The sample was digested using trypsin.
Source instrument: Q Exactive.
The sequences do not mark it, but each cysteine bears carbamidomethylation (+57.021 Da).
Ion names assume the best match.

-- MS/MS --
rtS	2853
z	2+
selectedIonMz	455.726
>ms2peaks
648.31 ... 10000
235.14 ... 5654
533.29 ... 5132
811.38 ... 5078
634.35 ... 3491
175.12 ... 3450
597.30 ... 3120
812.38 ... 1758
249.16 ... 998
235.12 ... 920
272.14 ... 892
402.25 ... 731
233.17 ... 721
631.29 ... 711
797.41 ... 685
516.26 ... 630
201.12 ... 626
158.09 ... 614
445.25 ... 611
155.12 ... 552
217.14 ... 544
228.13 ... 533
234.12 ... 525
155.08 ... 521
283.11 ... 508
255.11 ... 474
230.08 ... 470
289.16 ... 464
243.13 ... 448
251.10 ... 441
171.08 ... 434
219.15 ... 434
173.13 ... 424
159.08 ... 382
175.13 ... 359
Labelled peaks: 175.12: y1 +R, 289.16: y2 +N, 402.25: y3 +I, 533.29: y4 +M, 648.31: y5 +D, 811.38: y6 +Y, 158.09: y1-NH3, 272.14: y2-NH3, 516.26: y4-NH3, 631.29: y5-NH3, 235.14: a2, 228.13: int IN
Assignment: VYDMINR (high)
Modifications: none
Formula: C39H63N11O12S
Explained intensity: 64%